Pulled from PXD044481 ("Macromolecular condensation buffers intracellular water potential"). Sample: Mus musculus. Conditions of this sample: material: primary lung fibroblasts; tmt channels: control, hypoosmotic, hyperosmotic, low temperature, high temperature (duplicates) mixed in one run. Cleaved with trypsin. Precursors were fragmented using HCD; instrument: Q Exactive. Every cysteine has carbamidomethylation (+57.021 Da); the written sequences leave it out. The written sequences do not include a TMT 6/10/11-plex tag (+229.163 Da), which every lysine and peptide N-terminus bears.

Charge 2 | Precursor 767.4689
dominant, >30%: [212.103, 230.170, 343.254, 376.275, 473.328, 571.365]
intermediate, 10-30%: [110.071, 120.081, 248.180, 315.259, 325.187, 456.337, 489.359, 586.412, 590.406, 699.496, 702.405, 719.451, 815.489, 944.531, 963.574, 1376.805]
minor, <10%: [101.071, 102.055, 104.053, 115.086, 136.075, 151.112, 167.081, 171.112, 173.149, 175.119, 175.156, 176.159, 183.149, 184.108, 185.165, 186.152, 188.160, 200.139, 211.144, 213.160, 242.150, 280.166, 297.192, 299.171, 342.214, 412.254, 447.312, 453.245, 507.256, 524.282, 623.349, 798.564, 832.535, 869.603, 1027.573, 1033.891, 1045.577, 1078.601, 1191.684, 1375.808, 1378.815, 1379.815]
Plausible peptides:
#1 LLDMIETLK: 99%
Modifications: only the fixed ones; Molecular formula: C64[13C]8H126N12[15N]2O19S; Bonds covered: 8 of 8; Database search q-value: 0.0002; Measured neutral mass: 1532.923 Da; Residues whose order the peaks leave open: none
Peak labels: imm. E (102.055), imm. M (104.053), intact tag (230.170), a1 (315.259), b1 (343.254), y1 (376.275), b2 (456.337), y2 (489.359), b3 (571.365), y3 (590.406), b4 (702.405), y4 (719.451), b5 (815.489), y5 (832.535), b6 (944.531), y6 (963.574), b7-H2O (1027.573), b7 (1045.577), y7 (1078.601), y8 (1191.684)